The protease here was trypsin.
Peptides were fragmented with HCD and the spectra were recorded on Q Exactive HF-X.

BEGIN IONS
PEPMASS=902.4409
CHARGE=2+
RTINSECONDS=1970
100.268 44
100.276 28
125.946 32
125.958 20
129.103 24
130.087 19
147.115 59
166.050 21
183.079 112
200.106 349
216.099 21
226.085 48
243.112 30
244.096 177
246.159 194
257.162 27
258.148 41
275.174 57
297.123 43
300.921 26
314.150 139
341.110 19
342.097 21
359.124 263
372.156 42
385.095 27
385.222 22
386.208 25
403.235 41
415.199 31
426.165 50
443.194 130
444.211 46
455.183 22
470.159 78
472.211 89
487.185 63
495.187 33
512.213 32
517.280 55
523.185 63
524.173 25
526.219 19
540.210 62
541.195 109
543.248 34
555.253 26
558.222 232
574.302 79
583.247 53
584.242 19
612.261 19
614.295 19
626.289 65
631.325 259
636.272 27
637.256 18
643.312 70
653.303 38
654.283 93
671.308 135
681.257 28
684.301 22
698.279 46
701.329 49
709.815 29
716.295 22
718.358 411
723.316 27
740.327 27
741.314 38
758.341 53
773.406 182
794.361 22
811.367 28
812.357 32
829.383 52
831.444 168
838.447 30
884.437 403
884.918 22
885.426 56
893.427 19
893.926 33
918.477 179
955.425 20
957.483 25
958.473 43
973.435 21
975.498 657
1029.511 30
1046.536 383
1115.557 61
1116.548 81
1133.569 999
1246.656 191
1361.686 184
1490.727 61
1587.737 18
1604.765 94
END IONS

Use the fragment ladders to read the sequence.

The precursor at m/z 902.4409 with charge 2+ has a neutral mass of 1802.867 Da.

The y series goes from the C-terminus, and its starting value is water plus a proton (19.018):
y1 147.115: +128.097 = K
y2 275.174: +128.059 = Q
y3 403.235: +128.061 = Q
y4 517.280: +114.045 = N
y5 574.302: +57.022 = G
y6 631.325: +57.023 = G
y7 718.358: +87.033 = S
y8 831.444: +113.086 = L/I
y9 918.477: +87.033 = S
y10 975.498: +57.021 = G
y11 1046.536: +71.038 = A
y12 1133.569: +87.033 = S
y13 1246.656: +113.087 = L/I
y14 1361.686: +115.030 = D
y15 1490.727: +129.041 = E
y16 1604.765: +114.038 = N
End of the y ladder to MH+: 199.11 = a mass that would fit A + Q

From a start of one proton (1.007), the b ions read from the N-terminal end:
b2 200.106: +199.099 = a mass that would fit A + Q
b3 314.150: +114.044 = N
b4 443.194: +129.044 = E
b5 558.222: +115.028 = D
b6 671.308: +113.086 = L/I
b7 758.341: +87.033 = S
b8 829.383: +71.042 = A
b10 973.435: +144.052 = a mass that would fit G + S

So far the sequence reads [gap 199.099]NEDLSAGSLSGGNQQK, with masses in place of the unread parts. Leu and Ile weigh the same, so both are written L.

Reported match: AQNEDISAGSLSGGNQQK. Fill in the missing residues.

AQ weighs 199.096, for the gap of 199.099.
The peptide's calculated mass is 1802.839 Da.

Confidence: almost certain, 99%
Annotated peaks:
- 129.103: y1-H2O
- 130.087: y1-NH3
- 147.115: y1
- 183.079: b2-NH3
- 200.106: b2
- 216.099: internal SAG
- 226.085: internal NE-H2O
- 243.112: internal QN
- 244.096: internal NE
- 258.148: y2-NH3
- 275.174: y2
- 297.123: b3-NH3
- 314.150: b3
- 359.124: internal NED
- 372.156: internal QNE
- 385.222: y3-H2O
- 386.208: y3-NH3
- 403.235: y3
- 415.199: a4
- 426.165: b4-NH3
- 443.194: b4
- 472.211: internal NEDI
- 487.185: internal QNED
- 517.280: y4
- 540.210: b5-H2O
- 541.195: b5-NH3
- 558.222: b5
- 574.302: y5
- 614.295: y6-NH3
- 631.325: y6
- 643.312: a6
- 653.303: b6-H2O
- 654.283: b6-NH3
- 671.308: b6
- 701.329: y7-NH3
- 718.358: y7
- 740.327: b7-H2O
- 741.314: b7-NH3
- 758.341: b7
- 811.367: b8-H2O
- 812.357: b8-NH3
- 829.383: b8
- 831.444: y8
- 893.427: prec-H2O 2+
- 893.926: prec-NH3 2+
- 918.477: y9
- 955.425: b10-H2O
- 957.483: y10-H2O
- 958.473: y10-NH3
- 973.435: b10
- 975.498: y10
- 1029.511: y11-NH3
- 1046.536: y11
- 1115.557: y12-H2O
- 1116.548: y12-NH3
- 1133.569: y12
- 1246.656: y13
- 1361.686: y14
- 1490.727: y15
- 1587.737: y16-NH3
- 1604.765: y16